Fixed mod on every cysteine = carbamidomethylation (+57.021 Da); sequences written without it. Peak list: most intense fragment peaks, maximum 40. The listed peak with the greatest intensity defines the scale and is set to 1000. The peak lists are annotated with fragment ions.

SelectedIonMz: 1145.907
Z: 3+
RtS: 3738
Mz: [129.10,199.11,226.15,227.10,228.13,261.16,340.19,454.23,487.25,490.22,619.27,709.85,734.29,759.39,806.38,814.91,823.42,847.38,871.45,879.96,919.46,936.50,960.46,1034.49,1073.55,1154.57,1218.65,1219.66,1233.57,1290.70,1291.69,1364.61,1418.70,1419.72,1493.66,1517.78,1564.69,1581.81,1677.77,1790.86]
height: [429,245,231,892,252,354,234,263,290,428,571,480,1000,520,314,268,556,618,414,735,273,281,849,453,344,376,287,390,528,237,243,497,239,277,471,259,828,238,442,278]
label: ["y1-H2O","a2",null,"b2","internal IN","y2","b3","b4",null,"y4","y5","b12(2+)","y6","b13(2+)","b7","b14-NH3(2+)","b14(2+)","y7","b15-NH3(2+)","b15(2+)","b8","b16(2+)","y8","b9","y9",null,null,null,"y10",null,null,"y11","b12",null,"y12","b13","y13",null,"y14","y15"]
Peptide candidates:
1) PEINTNHLDKQQVQLLAEMCILIDENDNK (confidence 99%)
Mods: only the fixed ones | Explained intensity: 85% | Protein match: Isopentenyl-diphosphate Delta-isomerase 1 (IDI1, Q13907) | Position in protein: 2-30 | Protein's organism: Homo sapiens

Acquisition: The sample is from Homo sapiens. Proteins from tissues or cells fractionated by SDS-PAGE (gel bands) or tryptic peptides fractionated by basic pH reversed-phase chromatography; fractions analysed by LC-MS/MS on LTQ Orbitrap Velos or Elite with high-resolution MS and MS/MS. Sample conditions: clinical group: histologically normal; time: fetal; material: testis; extract: basic reversed-phase peptide fractionation; method: basic reversed-phase fractionation, LTQ Orbitrap Elite; fraction: 11. The proteins were cleaved with trypsin. Fragment ions were generated by HCD.